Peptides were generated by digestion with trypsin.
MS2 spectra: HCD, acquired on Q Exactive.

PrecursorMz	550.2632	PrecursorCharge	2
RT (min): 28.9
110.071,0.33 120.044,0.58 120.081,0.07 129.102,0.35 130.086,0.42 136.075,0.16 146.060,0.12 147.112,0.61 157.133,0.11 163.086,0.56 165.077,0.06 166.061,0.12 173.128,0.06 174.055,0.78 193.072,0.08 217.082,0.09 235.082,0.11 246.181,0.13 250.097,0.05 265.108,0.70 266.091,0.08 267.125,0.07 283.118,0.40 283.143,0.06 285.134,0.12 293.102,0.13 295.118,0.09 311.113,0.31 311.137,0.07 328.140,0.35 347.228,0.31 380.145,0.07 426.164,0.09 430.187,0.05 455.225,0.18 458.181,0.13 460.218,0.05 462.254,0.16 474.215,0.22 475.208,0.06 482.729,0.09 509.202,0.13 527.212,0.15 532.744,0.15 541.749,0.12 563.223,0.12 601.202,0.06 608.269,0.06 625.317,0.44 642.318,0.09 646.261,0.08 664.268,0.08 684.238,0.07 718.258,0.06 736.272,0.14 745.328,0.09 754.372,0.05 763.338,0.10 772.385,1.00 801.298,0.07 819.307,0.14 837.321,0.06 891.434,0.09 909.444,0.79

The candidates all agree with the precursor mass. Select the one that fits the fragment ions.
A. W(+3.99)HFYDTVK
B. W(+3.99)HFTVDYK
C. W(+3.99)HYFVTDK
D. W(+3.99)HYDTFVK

Select A (W(+3.99)HFYDTVK). Match counts for b and y ions: 10 for A, 7 for B, 6 for C and 6 for D.

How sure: 0.90
Labelled peaks:
ion	m/z
imm H	110.07
imm F	120.08
y1-H2O	129.10
y1-NH3	130.09
imm Y	136.08
y1	147.11
a1	163.09
internal DT	217.08
y2	246.18
internal FY-CO	283.14
internal HF	285.13
internal FY	311.14
b2	328.14
y3	347.23
internal YDT	380.15
internal FYD	426.16
y7²⁺	455.23
y4	462.25
b3	475.21
internal FYDT	527.21
precursor-NH3²⁺	541.75
internal HFYD	563.22
y5	625.32
y6-H2O	754.37
y6	772.39
y7-H2O	891.43
y7	909.44